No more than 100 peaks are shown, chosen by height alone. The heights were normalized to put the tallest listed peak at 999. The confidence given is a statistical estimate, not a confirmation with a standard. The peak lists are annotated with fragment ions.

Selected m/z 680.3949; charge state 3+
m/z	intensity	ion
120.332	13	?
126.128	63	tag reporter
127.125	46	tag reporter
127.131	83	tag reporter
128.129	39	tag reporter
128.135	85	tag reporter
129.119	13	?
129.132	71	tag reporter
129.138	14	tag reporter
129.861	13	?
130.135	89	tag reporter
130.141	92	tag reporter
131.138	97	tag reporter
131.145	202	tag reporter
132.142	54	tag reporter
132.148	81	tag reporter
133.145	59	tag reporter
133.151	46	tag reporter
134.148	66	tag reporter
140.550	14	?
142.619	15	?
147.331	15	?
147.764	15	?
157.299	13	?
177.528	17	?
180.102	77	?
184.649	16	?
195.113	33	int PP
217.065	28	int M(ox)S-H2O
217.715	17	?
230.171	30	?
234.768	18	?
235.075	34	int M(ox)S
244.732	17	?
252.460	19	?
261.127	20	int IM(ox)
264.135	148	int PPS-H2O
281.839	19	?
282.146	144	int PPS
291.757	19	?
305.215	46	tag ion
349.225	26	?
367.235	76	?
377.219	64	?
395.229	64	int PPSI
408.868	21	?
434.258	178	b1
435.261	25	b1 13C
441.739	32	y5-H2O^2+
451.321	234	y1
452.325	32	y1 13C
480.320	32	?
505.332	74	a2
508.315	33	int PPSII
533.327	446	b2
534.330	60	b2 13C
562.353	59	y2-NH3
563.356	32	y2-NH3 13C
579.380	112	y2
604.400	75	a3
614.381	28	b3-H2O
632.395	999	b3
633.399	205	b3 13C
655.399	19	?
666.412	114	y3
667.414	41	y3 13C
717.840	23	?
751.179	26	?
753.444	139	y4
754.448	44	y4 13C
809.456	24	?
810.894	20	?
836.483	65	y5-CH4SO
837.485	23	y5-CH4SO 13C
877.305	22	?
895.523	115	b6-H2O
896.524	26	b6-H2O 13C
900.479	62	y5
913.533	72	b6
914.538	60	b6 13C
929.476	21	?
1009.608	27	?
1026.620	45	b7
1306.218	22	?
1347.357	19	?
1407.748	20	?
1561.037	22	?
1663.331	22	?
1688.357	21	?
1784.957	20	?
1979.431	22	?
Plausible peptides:
#1 (tmtpro)-EVVPPSIIM(ox)SSQK(tmtpro) | 99%
Modifications: a TMTpro tag on the N-terminus, oxidation on M9 and a TMTpro tag on K13; Formula: C78[13C]14H157N17[15N]4O27S; Monoisotopic mass: 2038.1630 Da; Precursor error: -0.0 ppm; Cleavages seen: 10 of 12; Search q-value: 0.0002; Neutral mass: 2038.163 Da

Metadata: Species sampled: Mus musculus. Cortex synaptic (Triton-insoluble) fraction; urea/thiourea extraction, barocycler trypsin digestion, TMTpro 16plex labelling, high-pH reversed-phase fractionation with concatenation; nanoLC C18 on Orbitrap Eclipse with FAIMS (CV -45/-60/-75), HCD MS2. Sample conditions: strain: Ts65Dn x B6C3F1 offspring; material: cerebral cortex synaptic fraction; extract: Triton-insoluble synaptic fraction. Proteolysis was carried out with trypsin.